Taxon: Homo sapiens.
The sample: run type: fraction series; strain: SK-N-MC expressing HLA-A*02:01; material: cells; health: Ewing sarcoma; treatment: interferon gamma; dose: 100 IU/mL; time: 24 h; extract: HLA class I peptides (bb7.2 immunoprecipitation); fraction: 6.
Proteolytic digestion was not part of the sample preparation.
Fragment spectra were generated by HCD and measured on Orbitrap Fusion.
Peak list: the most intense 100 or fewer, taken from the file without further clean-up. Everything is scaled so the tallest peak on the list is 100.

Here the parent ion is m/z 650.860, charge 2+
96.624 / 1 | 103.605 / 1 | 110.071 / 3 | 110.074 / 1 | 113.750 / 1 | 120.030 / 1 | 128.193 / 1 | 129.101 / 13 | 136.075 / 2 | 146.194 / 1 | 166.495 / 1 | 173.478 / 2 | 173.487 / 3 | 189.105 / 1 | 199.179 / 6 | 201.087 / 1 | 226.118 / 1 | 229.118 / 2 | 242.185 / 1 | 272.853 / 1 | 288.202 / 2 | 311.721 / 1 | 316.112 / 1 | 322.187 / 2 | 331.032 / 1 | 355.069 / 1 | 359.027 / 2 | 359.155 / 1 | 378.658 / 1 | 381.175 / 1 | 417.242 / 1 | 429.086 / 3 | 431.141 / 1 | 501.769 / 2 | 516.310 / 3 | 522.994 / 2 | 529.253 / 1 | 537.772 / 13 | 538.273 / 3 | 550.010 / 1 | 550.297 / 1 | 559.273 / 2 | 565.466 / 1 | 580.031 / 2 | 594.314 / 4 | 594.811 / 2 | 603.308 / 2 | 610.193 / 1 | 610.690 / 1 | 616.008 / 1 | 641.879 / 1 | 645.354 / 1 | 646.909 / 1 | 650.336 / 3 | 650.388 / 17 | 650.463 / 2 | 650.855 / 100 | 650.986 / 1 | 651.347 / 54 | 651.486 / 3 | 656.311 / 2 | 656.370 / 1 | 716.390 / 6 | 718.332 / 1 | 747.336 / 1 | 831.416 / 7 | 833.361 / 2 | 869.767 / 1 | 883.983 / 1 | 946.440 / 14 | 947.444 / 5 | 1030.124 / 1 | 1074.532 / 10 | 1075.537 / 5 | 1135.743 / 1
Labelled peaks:
* 199.179 = a2
* 201.087 = int AE
* 229.118 = int EV
* 242.185 = int IK
* 288.202 = y2
* 316.112 = int DAE
* 359.155 = int KDD
* 417.242 = y3
* 431.141 = int DDAE
* 516.310 = y4
* 529.253 = y9-NH3^2+
* 537.772 = y9^2+
* 538.273 = y9^2+ 13C
* 594.314 = y10^2+
* 594.811 = y10^2+ 13C
* 645.354 = y5
* 650.855 = p^2+
* 716.390 = y6
* 831.416 = y7
* 946.440 = y8
* 947.444 = y8 13C
* 1074.532 = y9
* 1075.537 = y9 13C
Match: IIKDDAEVERL
Posterior probability: 99%
Mods: none; Formula: C56H97N15O20; Backbone bonds with an ion: 9 of 10; Measured neutral mass: 1299.705 Da; Stretches of unproven order: R10-L11